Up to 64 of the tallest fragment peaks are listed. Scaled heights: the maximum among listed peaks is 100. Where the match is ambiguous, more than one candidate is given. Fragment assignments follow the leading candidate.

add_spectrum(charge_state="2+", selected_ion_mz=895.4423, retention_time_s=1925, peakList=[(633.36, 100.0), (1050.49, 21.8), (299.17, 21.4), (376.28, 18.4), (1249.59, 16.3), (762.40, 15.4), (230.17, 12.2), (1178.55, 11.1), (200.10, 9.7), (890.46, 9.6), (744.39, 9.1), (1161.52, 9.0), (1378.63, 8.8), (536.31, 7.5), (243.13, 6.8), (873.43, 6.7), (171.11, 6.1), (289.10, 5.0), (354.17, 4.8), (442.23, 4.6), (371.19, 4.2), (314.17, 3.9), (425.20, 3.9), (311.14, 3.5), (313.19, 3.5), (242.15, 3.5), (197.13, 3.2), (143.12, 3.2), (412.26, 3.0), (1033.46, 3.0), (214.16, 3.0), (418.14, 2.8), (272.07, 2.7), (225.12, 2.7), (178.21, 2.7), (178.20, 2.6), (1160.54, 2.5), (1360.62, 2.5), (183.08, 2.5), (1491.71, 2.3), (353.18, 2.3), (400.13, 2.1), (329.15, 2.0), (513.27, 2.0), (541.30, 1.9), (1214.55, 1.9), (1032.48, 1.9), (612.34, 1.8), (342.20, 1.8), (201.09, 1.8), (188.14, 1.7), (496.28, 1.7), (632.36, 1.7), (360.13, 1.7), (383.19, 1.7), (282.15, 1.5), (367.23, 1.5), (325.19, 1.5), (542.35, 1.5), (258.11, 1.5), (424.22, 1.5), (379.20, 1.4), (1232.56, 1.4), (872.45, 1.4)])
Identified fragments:
* 376.28 = y_1
* 536.31 = y_2
* 633.36 = y_3
* 762.40 = y_4
* 890.46 = y_5
* 1050.49 = y_6
* 1178.55 = y_7
* 1249.59 = y_8
* 1378.63 = y_9
* 1491.71 = y_10
* 171.11 = b_2
* 299.17 = b_3
* 412.26 = b_4
* 541.30 = b_5
* 612.34 = b_6
* 744.39 = y_4-H2O
* 872.45 = y_5-H2O
* 873.43 = y_5-NH3
* 1032.48 = y_6-H2O
* 1033.46 = y_6-NH3
* 1160.54 = y_7-H2O
* 1161.52 = y_7-NH3
* 1232.56 = y_8-NH3
* 1360.62 = y_9-H2O
* 282.15 = b_3-NH3
* 143.12 = a_2
* 183.08 = int. EA-H2O
* 200.10 = int. AQ
* 201.09 = int. EA
* 214.16 = int. QL-CO
* 225.12 = int. LE-H2O
* 242.15 = int. QL
* 243.13 = int. LE
* 258.11 = int. QE
* 289.10 = int. QC(+57.02)
* 311.14 = int. EAQ-H2O
* 313.19 = int. AQL
* 314.17 = int. LEA
* 329.15 = int. EAQ
* 353.18 = int. QLE-H2O
* 360.13 = int. AQC(+57.02)
* 371.19 = int. QLE
* 400.13 = int. C(+57.02)QE-H2O
* 418.14 = int. C(+57.02)QE
* 442.23 = int. AQLE
* 230.17 = whole tag
Best match: VAQLEAQC(+57.02)QEPC(+57.02)K(+229.16) 99%
Modified residues: carbamidomethylation on C8, carbamidomethylation on C12 and a TMT 6/10/11-plex tag on K13
Formula: C71[13C]4H125N20[15N]O25S2
Precursor error: -0.1 ppm
Matched intensity: 90%
Bond coverage: 11 of 12
From protein: Fibrinogen gamma chain (Fgg, Q8VCM7)
Observed mass: 1788.870 Da

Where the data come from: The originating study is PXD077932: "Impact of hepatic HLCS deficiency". Origin (species): Mus musculus. Sample conditions: run type: fraction series; material: liver; genotype: Hlcs floxed; time: 24 h fasted; tmt mix: eGFP-injected control and iCre-injected Hlcs liver knockout; fraction: 6. The sample was digested using trypsin. Acquired on Orbitrap Fusion Lumos with HCD.